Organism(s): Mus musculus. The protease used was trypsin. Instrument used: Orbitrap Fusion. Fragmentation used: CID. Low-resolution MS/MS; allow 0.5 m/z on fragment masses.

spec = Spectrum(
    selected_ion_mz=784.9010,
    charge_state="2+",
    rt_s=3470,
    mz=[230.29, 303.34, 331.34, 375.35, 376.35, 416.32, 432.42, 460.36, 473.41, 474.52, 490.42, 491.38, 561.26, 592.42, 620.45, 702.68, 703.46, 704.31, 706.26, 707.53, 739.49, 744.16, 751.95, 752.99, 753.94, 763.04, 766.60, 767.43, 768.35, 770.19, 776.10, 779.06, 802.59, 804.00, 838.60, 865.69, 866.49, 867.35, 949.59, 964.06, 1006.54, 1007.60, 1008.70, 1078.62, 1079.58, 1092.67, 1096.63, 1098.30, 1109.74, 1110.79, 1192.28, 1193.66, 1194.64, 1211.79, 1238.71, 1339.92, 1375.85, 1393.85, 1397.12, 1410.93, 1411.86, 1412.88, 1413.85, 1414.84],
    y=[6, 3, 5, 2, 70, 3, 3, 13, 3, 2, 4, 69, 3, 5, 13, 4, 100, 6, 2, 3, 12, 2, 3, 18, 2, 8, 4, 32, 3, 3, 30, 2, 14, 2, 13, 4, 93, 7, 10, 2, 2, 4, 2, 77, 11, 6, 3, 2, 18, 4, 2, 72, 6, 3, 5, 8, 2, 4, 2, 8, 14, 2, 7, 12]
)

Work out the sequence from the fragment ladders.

Precursor: m/z 784.9010; charge: 2+; neutral mass: 1567.787 Da.

y series read C-terminus first; origin at water plus a proton (19.018):
y1 376.35: +357.33 = K(+229.16)
y2 491.38: +115.03 = D
y4 703.46: +212.08 = possibly D + P, or L/I + V (order not shown)
y5 802.59: +99.13 = V
y6 949.59: +147.00 = F
y7 1109.74: +160.15 = C(+57.02)
y8 1238.71: +128.97 = E
Last y -> MH+ (whole peptide): 330.08 = T with the terminal +229.16

Reading from the N-terminal end, the b series starts at a proton (1.007):
b1 331.34: +330.33 = T with the terminal +229.16
b2 460.36: +129.02 = E
b3 620.45: +160.09 = C(+57.02)
b4 767.43: +146.98 = F
b5 866.49: +99.06 = V
b7 1078.62: +212.13 = possibly D + P, or L/I + V (order not shown)
b8 1193.66: +115.04 = D
Taking water and the last b ion from MH+ leaves 357.12 = K(+229.16)

Partial sequence: [TMT6plex]-TEC[Carbamidomethyl]FV(212.13 Da)DK[TMT6plex].

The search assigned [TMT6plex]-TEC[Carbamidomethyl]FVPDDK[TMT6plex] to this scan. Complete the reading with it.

212.13: PD, 212.080 by calculation
Its calculated mass is 1567.796 Da, and the precursor gives 1567.787.

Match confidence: 99%
Matched peaks: y1 at 376.35, y2 at 491.38, y4 at 703.46, y5 at 802.59, y6 at 949.59, y7 at 1109.74, y8 at 1238.71, b1 at 331.34, b2 at 460.36, b3 at 620.45, b4 at 767.43, b5 at 866.49, b7 at 1078.62, b8 at 1193.66, y2-H2O at 473.41, y7-NH3 at 1092.67, a1 at 303.34, a2 at 432.42, a3 at 592.42, a4 at 739.49, a5 at 838.60, precursor-H2O++ at 776.10, y4 M+1 at 704.31, b4 M+1 at 768.35, b5 M+1 at 867.35, b7 M+1 at 1079.58, y7 M+1 at 1110.79, b8 M+1 at 1194.64